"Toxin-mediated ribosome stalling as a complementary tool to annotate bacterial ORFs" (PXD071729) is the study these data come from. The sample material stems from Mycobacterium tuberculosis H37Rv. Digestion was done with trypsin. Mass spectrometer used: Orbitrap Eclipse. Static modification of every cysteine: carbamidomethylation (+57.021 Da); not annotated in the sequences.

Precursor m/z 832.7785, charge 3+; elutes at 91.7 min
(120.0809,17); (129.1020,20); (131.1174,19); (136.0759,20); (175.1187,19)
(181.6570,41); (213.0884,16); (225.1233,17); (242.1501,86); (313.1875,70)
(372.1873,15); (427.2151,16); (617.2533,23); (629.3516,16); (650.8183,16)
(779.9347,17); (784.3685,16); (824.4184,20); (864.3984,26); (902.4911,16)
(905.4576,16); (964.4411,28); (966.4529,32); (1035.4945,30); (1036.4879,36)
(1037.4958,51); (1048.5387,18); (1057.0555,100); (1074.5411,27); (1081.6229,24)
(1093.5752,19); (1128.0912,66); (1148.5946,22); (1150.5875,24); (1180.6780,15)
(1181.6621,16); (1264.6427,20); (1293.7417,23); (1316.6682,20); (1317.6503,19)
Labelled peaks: y9 at 902.49, y11 at 1074.54, y13 at 1316.67, y20 2+ at 1057.06, y22 2+ at 1128.09, b2 at 242.15, b3 at 313.19, b12 at 1293.74, y1-H2O at 129.10, y20-NH3 2+ at 1048.54, b2-NH3 at 225.12
Best candidate: LQAAPTLDELKLEGDEATGANIVK
Certainty: 0.90
Chemical formula: C108H182N28O39; Theoretical neutral mass: 2495.3119 Da; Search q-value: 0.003; Protein match: Chaperonin GroEL 2 (groEL2, P9WPE7); Protein positions: 418-441; Species: Mycobacterium tuberculosis; Precursor neutral mass: 2495.314 Da; Residues the ladder does not order: L1-Q2, P5-K11, G14-D15, E16-K24